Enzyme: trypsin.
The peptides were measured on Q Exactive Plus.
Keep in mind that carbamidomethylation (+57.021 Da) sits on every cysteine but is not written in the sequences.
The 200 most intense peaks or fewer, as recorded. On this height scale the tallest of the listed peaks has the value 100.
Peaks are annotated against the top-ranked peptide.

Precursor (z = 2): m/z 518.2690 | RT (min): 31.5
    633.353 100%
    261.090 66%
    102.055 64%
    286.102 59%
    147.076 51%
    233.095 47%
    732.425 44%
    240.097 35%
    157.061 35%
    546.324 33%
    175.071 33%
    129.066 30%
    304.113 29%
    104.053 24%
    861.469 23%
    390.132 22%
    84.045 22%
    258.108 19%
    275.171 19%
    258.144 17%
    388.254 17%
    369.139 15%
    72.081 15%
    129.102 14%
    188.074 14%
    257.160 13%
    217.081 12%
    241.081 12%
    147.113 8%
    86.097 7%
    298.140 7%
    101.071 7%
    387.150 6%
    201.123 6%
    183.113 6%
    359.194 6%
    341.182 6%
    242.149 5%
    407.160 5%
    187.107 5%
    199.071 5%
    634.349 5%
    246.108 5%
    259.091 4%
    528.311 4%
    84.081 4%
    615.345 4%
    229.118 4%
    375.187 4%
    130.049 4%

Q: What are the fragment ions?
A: y1 at 147.113 | y2 at 275.171 | y3 at 388.254 | y5 at 546.324 | y6 at 633.353 | y7 at 732.425 | y8 at 861.469 | b2 at 175.071 | b3 at 304.113 | y1-H2O at 129.102 | y2-H2O at 257.160 | y2-NH3 at 258.144 | y5-H2O at 528.311 | y6-H2O at 615.345 | b2-H2O at 157.061 | b3-H2O at 286.102 | a2 at 147.076 | int. VS at 187.107 | int. SE-H2O at 199.071 | int. EV-CO at 201.123 | int. SE at 217.081 | int. EV at 229.118 | int. LQ at 242.149 | int. SGT at 246.108 | int. SGTL at 359.194 | imm. V at 72.081 | imm. E-H2O at 84.045 | imm. K-NH3 at 84.081 | imm. L/I at 86.097 | imm. Q at 101.071 | imm. E at 102.055

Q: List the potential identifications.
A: SSEVSGTLQK, near certain, 99%

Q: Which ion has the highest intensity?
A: The ion y6 accounts for m/z 633.353: the last 6 residues (SGTLQK), charge 1+.

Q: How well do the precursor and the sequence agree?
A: The calculated value is m/z 518.2695, and the resulting error is -0.9 ppm.